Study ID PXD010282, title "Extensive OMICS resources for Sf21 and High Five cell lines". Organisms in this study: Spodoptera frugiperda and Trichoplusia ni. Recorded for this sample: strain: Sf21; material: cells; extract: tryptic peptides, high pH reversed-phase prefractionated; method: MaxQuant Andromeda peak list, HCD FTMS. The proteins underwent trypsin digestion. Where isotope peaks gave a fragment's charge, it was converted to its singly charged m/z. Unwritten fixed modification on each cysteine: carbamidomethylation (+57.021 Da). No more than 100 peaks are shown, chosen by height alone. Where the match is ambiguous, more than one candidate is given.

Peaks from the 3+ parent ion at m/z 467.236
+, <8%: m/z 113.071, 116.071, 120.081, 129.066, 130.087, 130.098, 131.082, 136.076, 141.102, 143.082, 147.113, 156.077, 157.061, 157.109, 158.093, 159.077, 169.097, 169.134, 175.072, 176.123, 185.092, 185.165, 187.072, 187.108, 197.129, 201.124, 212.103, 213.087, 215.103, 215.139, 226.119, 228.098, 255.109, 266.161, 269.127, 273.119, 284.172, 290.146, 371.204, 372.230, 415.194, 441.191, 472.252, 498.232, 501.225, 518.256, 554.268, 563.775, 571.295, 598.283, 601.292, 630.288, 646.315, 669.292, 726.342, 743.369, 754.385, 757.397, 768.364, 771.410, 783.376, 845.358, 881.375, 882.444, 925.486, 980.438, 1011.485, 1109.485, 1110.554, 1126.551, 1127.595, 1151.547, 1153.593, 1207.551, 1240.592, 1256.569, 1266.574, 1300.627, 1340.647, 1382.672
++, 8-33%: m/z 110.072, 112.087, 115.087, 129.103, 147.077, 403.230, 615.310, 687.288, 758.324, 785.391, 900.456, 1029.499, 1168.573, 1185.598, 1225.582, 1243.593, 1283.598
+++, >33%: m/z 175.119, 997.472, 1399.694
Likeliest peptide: VDREERPDIDR (almost certain)
Molecular formula: C56H94N20O22 | Calculated monoisotopic mass: 1398.6852 Da | Matched intensity: 63% | Bond coverage: 10 of 10 | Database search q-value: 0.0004 | Neutral mass: 1398.686 Da
Interpreted peaks: 112.087 is immonium R-NH3, 157.109 is y1-H2O, 158.093 is y1-NH3, 175.119 is y1, 176.123 is y1 13C, 185.092 is int. PD-CO, 187.108 is a2, 213.087 is int. PD, 215.103 is b2, 273.119 is y2-NH3, 290.146 is y2, 371.204 is b3, 403.230 is y3, 415.194 is int. REE, 498.232 is int. ERPD, 518.256 is y4, 571.295 is int. REER, 598.283 is y5-NH3, 615.310 is y5, 754.385 is y6-NH3, 757.397 is a6, 768.364 is b6-NH3, 771.410 is y6, 785.391 is b6, 882.444 is b7, 900.456 is y7, 980.438 is b8-NH3, 997.472 is b8, 1011.485 is y8-H2O, 1029.499 is y8, 1110.554 is b9, 1168.573 is y9-NH3, 1185.598 is y9, 1225.582 is b10, 1283.598 is y10-NH3, 1300.627 is y10, 1399.694 is precursor